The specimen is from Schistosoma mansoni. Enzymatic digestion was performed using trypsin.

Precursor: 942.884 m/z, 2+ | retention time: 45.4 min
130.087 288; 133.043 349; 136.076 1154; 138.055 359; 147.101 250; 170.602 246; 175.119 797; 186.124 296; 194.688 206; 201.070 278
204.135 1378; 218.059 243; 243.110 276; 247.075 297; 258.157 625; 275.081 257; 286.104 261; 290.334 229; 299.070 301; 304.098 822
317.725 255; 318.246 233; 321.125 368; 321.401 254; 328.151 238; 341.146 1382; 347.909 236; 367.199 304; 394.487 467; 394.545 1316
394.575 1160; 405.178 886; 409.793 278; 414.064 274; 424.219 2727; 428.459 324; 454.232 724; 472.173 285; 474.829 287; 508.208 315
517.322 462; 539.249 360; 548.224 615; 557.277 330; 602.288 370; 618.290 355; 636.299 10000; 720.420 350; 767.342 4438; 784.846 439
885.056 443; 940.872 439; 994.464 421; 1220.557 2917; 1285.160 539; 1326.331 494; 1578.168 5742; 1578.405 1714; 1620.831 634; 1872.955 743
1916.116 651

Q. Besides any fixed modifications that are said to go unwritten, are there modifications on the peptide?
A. Yes, the following: carbamidomethylation on C4.

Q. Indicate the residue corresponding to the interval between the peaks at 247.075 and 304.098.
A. Gap of 57.023 observed, consistent with residue mass 57.021 for glycine (G).

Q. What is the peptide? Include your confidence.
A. MDGC(+57.02)NSPENIMPDGYGK
Certainty: 99%

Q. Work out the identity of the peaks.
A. 636.299 = y6; 767.342 = y7; 1220.557 = y11; 424.219 = y4; 341.146 = internal-PEN; 204.135 = y2; 136.076 = immonium Y; 304.098 = b3; 454.232 = internal-PENI; 994.464 = y9; 539.249 = y5; 618.290 = y6-H2O; 133.043 = immonium C(cam); 367.199 = y3; 247.075 = b2; 186.124 = y2-H2O; 130.087 = y1-NH3; 275.081 = internal-C(+57.02)N; 218.059 = internal-GC(+57.02)

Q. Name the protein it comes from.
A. Alpha-galactosidase (NAGAL, G4VLE3), residues 135 to 151.

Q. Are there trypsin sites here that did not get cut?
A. Count: 0.